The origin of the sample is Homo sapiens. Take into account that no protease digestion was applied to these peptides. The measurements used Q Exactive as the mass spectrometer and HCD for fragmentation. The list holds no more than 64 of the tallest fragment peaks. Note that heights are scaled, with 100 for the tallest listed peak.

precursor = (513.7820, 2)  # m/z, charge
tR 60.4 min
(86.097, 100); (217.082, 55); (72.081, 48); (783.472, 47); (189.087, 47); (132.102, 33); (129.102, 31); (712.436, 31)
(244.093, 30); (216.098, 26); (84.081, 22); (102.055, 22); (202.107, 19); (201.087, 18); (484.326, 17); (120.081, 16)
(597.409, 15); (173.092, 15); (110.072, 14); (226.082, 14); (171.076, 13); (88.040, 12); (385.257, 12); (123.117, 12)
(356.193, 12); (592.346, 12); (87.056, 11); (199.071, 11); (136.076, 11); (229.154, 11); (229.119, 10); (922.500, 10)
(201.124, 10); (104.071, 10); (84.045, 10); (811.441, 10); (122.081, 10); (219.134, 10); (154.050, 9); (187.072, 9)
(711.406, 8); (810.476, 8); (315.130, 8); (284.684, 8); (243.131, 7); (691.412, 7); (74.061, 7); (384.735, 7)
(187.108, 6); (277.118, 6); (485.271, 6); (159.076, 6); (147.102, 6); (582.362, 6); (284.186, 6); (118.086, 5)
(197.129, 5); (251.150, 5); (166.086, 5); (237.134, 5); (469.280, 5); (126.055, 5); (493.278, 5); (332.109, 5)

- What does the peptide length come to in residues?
  9 residues in total.

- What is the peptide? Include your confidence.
  - NEADLVRPL - confident, 99%

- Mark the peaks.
  72.081: V immonium | 84.045: E-18 immonium | 86.097: L/I immonium | 87.056: a(1) | 88.040: D immonium | 102.055: E immonium | 132.102: y(1) | 159.076: internal AD-28 | 173.092: internal EA-28 | 187.072: internal AD | 201.087: internal EA | 201.124: internal DL-28 | 216.098: a(2) | 226.082: b(2)-18 | 229.119: internal DL | 229.154: y(2) | 244.093: b(2) | 315.130: b(3) | 385.257: y(3) | 484.326: y(4) | 597.409: y(5) | 712.436: y(6) | 783.472: y(7)